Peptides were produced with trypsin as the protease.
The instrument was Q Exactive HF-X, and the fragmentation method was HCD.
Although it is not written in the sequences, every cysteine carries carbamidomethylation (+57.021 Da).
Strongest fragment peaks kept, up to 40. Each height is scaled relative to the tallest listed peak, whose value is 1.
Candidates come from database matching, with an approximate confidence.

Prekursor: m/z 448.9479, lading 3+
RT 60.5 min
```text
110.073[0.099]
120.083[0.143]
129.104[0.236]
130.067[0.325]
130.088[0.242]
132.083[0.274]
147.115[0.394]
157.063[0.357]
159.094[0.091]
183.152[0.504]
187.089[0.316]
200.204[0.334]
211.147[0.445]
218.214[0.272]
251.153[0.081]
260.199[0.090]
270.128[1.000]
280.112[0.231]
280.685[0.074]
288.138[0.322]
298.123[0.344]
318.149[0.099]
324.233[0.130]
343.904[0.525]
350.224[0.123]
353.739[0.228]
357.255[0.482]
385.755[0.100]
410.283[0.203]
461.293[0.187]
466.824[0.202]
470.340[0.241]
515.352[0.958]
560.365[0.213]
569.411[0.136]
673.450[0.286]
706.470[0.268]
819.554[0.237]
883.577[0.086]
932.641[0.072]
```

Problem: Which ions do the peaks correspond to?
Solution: 147.12 -> y1, 260.20 -> y2, 357.26 -> y3, 470.34 -> y4, 569.41 -> y5, 706.47 -> y6, 353.74 -> y6(2+), 819.55 -> y7, 410.28 -> y7(2+), 932.64 -> y8, 466.82 -> y8(2+), 515.35 -> y9(2+), 343.90 -> y9(3+), 129.10 -> y1-H2O, 130.09 -> y1-NH3, 298.12 -> b2-H2O, 288.14 -> a2, 183.15 -> PL-CO internal, 211.15 -> PL internal, 251.15 -> LH internal, 324.23 -> PLL internal, 350.22 -> LHV internal, 461.29 -> PLLH internal, 560.37 -> PLLHV internal, 673.45 -> PLLHVL internal, 110.07 -> imm. H, 159.09 -> imm. W

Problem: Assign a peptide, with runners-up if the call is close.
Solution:
1) EWPLLHVLPLK 0.99